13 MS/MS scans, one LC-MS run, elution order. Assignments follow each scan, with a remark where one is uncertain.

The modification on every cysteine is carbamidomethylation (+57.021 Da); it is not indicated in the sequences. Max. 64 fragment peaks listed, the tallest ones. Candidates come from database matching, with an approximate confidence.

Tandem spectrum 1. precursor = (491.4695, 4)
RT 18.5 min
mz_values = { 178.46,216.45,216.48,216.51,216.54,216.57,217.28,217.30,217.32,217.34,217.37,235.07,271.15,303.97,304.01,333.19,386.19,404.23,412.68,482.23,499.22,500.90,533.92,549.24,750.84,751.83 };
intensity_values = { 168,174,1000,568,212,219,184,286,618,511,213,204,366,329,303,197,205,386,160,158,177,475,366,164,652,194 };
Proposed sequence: M(ox)SEVGGDDDRSSAVHAASR
Certainty: highly likely, 90%
Other contenders: -
Chemical formula: C75H123N27O33S
Ion assignments:
y3 333.19
y4 404.23
y5(2+) 271.15
y11(3+) 386.19
y15(2+) 750.84
y15(3+) 500.90
y16(3+) 533.92
b2 235.07

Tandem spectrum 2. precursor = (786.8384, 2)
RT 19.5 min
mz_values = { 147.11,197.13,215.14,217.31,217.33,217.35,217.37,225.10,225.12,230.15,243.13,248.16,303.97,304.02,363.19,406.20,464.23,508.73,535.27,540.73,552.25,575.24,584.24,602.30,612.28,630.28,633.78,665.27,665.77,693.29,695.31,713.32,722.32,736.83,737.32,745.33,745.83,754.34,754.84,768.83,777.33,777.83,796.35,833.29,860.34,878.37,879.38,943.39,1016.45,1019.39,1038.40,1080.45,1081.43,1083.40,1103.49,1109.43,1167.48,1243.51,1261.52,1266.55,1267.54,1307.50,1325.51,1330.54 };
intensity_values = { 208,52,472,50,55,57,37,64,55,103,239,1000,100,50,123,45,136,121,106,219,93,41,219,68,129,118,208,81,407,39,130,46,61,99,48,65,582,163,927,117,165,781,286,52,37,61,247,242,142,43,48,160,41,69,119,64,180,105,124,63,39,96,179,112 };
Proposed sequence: EIYSHM(ox)TCATDTK
Certainty: almost certain, 99%
Other contenders: -
Chemical formula: C64H101N17O25S2
Ion assignments:
y1 147.11
y2 248.16
y3 363.19
y4 464.23
y5 535.27
y6 695.31
y7 796.35
y8 943.39
y9 1080.45
y9(2+) 540.73
y10 1167.48
y10(2+) 584.24
y11 1330.54
y11(2+) 665.77
y12(2+) 722.32
b2 243.13
b3 406.20
b5 630.28
b6 777.33
b7 878.37
b8 1038.40
b9 1109.43
b11 1325.51
y2-H2O 230.15
y8-CH4SO 879.38
y9-CH4SO 1016.45
y9-CH4SO(2+) 508.73
y10-CH4SO(2+) 552.25
y10-H2O(2+) 575.24
y11-CH4SO 1266.55
y11-CH4SO(2+) 633.78
y12-H2O(2+) 713.32
b2-H2O 225.12
b5-H2O 612.28
b11-CH4SO 1261.52
b11-H2O 1307.50
a2 215.14
a5 602.30
parent-CH4SO(2+) 754.84
parent-H2O(2+) 777.83
internal-SH 225.10

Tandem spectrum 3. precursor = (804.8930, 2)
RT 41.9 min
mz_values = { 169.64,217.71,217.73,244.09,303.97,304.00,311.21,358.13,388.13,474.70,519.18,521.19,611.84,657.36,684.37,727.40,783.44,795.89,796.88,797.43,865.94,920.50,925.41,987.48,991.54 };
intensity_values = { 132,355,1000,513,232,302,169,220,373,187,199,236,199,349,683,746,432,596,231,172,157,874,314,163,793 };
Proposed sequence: EEEMVAHVANNPIR
Certainty: highly likely, 90%
Other contenders: -
Chemical formula: C67H109N21O23S
Ion assignments:
y6 684.37
y7 783.44
y8 920.50
y9 991.54
b3 388.13
b4 519.18
b8 925.41
parent-H2O(2+) 795.89

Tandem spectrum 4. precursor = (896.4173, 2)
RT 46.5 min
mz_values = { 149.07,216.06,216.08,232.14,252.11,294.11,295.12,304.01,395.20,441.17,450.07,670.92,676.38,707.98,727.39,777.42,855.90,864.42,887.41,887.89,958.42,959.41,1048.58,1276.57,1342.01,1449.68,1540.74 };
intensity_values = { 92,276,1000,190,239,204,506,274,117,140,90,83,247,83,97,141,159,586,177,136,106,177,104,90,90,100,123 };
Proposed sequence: HNNCM(ox)ASALTPAIYGR
Certainty: highly likely, 90%
Other contenders: -
Chemical formula: C74H118N24O24S2
Ion assignments:
y2 232.14
y3 395.20
y6 676.38
y7 777.42
y10 1048.58
y14 1540.74
b2 252.11
parent-CH4SO(2+) 864.42
parent-H2O(2+) 887.41
parent-NH3(2+) 887.89

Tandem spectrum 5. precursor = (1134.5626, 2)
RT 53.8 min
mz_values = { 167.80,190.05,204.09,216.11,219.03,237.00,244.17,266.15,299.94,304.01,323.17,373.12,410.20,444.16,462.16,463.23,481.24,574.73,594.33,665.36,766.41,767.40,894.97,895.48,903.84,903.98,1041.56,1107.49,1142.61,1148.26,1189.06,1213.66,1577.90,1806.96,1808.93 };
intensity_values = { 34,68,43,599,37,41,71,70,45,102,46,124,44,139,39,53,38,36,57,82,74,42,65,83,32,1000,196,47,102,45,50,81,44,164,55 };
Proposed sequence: (ac)-M(ox)NSAPPAGSALATPAATTGPTTPK
Certainty: highly likely, 90%
Other contenders: -
Chemical formula: C96H158N26O35S
Ion assignments:
y2 244.17
y11 1041.56
y12 1142.61
y13 1213.66
y20 1806.96
y20(2+) 903.98
b1 190.05
b4 462.16
y20-H2O(2+) 894.97
y20-NH3(2+) 895.48
b3-H2O 373.12
b4-H2O 444.16
internal-APP 266.15
internal-PPAGS 410.20
internal-PPAGSA 481.24

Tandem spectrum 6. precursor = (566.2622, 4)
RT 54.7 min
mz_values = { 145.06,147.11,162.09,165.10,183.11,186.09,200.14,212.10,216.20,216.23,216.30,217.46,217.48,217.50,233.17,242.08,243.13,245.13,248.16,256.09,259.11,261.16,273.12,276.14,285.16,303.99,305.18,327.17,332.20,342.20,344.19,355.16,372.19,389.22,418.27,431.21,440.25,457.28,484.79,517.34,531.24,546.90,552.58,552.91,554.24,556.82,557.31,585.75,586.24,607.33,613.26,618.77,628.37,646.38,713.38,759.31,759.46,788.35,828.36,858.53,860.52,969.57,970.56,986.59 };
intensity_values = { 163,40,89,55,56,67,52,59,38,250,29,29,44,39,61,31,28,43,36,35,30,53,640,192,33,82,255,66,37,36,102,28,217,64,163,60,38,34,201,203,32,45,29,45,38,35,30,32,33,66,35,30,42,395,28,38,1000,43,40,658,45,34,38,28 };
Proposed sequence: FQIFAPNQQQM(ox)HVMDHM(ox)K
Certainty: about even, 45%
Other contenders: FQIFAPNQQQMHVM(ox)DHM(ox)K (about even, 40%)
Too few site-determining ions to place the modification firmly.
Ion assignments, taking the likeliest candidate:
y1 147.11
y3 431.21
y13(2+) 828.36
y13(3+) 552.58
b2 276.14
b3 389.22
b5 607.33
y9-H2O(2+) 585.75
y9-NH3(2+) 586.24
b2-NH3 259.11
b3-NH3 372.19
y13(3+) M+1 552.91
Probably co-isolated: SGQVLEVIGTK (2+), giving b2 145.06, y2 248.16, b3 273.12, y3 305.18, y4 418.27, y5 517.34, y6 646.38, y7 759.46, y8 858.53, y9 986.59

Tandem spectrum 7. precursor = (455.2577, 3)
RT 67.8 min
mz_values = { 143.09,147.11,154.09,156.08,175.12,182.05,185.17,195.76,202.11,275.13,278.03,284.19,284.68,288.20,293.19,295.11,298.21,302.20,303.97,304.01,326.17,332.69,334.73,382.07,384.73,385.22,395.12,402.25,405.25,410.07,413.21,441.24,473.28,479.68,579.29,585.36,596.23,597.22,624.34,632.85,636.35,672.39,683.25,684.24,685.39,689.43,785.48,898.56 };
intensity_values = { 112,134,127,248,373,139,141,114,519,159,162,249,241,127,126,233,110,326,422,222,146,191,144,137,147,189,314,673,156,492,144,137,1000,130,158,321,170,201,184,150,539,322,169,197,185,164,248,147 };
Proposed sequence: VDNHLLSPDILK
Certainty: almost certain, 99%
Other contenders: -
Chemical formula: C61H102N16O19
Ion assignments:
y1 147.11
y5 585.36
y5(2+) 293.19
y6 672.39
y7 785.48
y8 898.56
y11(2+) 632.85
b5 579.29
y11-NH3(2+) 624.34

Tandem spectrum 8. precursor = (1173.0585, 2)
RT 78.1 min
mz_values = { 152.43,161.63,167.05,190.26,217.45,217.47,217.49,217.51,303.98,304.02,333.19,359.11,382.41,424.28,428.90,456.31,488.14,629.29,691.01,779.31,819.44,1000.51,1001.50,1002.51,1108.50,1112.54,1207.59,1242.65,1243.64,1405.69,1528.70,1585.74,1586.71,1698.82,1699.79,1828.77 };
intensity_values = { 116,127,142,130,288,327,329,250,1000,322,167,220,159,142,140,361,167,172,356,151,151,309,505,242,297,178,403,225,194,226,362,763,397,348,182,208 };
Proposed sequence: GPVTYELGGTYVCEATNSIGTR
Certainty: highly likely, 90%
Other contenders: -
Chemical formula: C100H157N27O36S
Ion assignments:
y3 333.19
y8 819.44
y10 1108.50
y11 1207.59
y14 1528.70
y15 1585.74
y16 1698.82
b6-H2O 629.29

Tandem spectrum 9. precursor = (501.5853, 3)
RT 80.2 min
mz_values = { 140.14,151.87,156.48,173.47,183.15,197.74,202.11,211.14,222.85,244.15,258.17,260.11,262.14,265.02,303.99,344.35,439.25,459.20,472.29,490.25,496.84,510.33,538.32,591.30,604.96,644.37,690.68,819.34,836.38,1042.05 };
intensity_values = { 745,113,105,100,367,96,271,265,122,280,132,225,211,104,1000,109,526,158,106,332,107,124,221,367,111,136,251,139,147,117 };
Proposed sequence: PIIDVENMTDLDK
Certainty: almost certain, 99%
Other contenders: -
Chemical formula: C64H107N15O24S
Ion assignments:
y2 262.14
y4 490.25
y5 591.30
y7 836.38
b2 211.14
b4 439.25
b5 538.32
y7-NH3 819.34
a2 183.15
a5 510.33

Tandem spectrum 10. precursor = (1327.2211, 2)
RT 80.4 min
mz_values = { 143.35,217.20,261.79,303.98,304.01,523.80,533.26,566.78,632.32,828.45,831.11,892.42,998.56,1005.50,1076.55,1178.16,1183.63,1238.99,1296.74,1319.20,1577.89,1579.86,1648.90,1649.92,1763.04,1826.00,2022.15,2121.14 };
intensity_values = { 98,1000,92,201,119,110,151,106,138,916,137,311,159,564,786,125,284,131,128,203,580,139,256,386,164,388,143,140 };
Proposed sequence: AVENVNQHIAPALIGQGIPVVEQEK
Certainty: highly likely, 90%
Other contenders: -
Chemical formula: C117H193N33O37
Ion assignments:
y4 533.26
y5 632.32
y7 828.45
y9 998.56
y11 1183.63
y12 1296.74
y15 1577.89
y16 1648.90
b8 892.42
b9 1005.50
b10 1076.55
b18 1826.00
b20 2022.15
b21 2121.14

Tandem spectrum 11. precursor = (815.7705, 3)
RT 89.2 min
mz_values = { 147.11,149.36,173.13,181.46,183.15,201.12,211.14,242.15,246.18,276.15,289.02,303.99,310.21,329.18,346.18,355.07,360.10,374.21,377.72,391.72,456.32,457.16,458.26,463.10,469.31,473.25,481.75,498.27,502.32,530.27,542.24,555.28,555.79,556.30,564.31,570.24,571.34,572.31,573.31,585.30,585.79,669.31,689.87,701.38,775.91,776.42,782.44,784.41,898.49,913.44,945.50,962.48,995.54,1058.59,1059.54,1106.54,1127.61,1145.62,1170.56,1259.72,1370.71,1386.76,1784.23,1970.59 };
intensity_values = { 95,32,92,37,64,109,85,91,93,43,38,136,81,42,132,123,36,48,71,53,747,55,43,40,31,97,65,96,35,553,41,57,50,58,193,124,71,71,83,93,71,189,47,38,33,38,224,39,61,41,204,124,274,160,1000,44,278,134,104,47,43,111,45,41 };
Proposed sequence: KTDLNPIYISIQPPSM(ox)EILEK
Certainty: almost certain, 99%
Other contenders: -
Chemical formula: C110H181N25O35S
Ion assignments:
y1 147.11
y2 276.15
y4 502.32
y8 962.48
y8(2+) 481.75
y9 1059.54
y9(2+) 530.27
b4 458.26
b5 572.31
b7 782.44
b7(2+) 391.72
b8 945.50
b8(2+) 473.25
b9 1058.59
b10 1145.62
b10(2+) 573.31
b12 1386.76
y8-CH4SO 898.49
y9-CH4SO 995.54
y9-CH4SO(2+) 498.27
y10-NH3 1170.56
y10-H2O(2+) 585.30
y10-NH3(2+) 585.79
b5-NH3 555.28
b10-H2O 1127.61
b10-H2O(2+) 564.31
internal-IS-CO 173.13
internal-PI-CO 183.15
internal-IS 201.12
internal-PI 211.14
internal-IQ 242.15
internal-SIQ 329.18
internal-PIY 374.21

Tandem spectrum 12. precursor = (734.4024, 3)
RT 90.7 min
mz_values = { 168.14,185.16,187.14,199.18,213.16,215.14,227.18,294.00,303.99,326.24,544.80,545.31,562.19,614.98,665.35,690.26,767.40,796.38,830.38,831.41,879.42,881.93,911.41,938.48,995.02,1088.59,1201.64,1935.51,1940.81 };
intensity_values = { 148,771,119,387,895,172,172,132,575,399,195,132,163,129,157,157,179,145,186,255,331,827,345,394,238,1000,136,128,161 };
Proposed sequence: VLIITEESDLPYMRPPLSK
Certainty: highly likely, 90%
Other contenders: -
Chemical formula: C100H165N23O30S
Ion assignments:
y9 1088.59
y9(2+) 544.80
y14(2+) 831.41
y15(2+) 881.93
y16(2+) 938.48
y17(2+) 995.02
b2 213.16
b3 326.24
a2 185.16
internal-IT-CO 187.14
internal-LI-CO 199.18
internal-IT 215.14
internal-LI 227.18

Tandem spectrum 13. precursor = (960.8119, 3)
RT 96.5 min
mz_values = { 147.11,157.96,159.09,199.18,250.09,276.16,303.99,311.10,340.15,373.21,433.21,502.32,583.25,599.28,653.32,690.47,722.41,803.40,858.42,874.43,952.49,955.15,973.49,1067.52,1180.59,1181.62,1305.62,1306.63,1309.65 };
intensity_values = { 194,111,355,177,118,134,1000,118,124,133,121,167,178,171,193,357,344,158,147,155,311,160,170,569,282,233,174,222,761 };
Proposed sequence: LLQTSMEAVAGQENVEIDTEGYLLEK
Certainty: highly likely, 90%
Other contenders: -
Chemical formula: C124H202N30O46S
Ion assignments:
y1 147.11
y2 276.16
y4 502.32
y6 722.41
y8 952.49
y9 1067.52
y10 1180.59
y11 1309.65
b7 803.40
b8 874.43
b9 973.49
a2 199.18
parent-NH3(3+) 955.15

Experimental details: The sample under study is from Danio rerio. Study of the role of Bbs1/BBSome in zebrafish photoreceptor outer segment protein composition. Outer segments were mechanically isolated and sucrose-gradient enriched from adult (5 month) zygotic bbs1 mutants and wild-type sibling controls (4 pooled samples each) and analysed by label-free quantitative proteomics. The sample: material: photoreceptor outer segments (retina); genotype: wild type sibling; time: adult, 5 months; extract: sucrose gradient enriched outer segments. The digestion used trypsin. The peptide ions were fragmented by HCD; the mass spectrometer was Q Exactive HF.